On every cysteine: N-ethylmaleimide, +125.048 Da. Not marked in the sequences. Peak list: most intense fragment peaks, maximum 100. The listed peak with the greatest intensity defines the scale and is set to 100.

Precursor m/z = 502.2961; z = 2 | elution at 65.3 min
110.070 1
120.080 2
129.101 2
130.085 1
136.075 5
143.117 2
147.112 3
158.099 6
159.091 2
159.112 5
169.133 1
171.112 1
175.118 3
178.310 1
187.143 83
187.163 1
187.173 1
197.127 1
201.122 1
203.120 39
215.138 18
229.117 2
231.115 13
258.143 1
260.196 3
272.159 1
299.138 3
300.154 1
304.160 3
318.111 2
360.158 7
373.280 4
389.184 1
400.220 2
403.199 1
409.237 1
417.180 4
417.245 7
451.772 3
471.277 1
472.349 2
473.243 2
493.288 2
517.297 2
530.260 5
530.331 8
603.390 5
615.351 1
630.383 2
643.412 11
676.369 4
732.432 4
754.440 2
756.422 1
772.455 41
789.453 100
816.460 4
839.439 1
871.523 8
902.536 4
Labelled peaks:
129.101  y1-18
130.085  y1-17
143.117  int. LG-28
147.112  y1
171.112  int. LG
187.143  a2
197.127  b2-18
203.120  int. MV-28
215.138  b2
231.115  int. MV
260.196  y2
272.159  b3
300.154  int. LGE
318.111  int. GEM
360.158  int. EMV
373.280  y3
417.180  int. GEMV
451.772  y8^2
472.349  y4
473.243  int. EMVL
493.288  precursor-18^2
603.390  y5
732.432  y6
789.453  y7
902.536  y8
Peptide call: TLGEMVLLK (high)
Mods: none | Molecular formula: C45H82N10O13S | Precursor error: -0.7 ppm | Explained intensity: 68% | Residues whose order the peaks leave open: none

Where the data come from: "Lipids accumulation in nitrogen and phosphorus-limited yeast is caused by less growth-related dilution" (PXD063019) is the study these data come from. The study covers Yarrowia lipolytica and Rhodotorula toruloides. The sample: strain: IFO0880; material: cells; method: label-free data-dependent acquisition, Orbitrap Fusion Lumos. Protease used: trypsin. The data were collected using HCD fragmentation.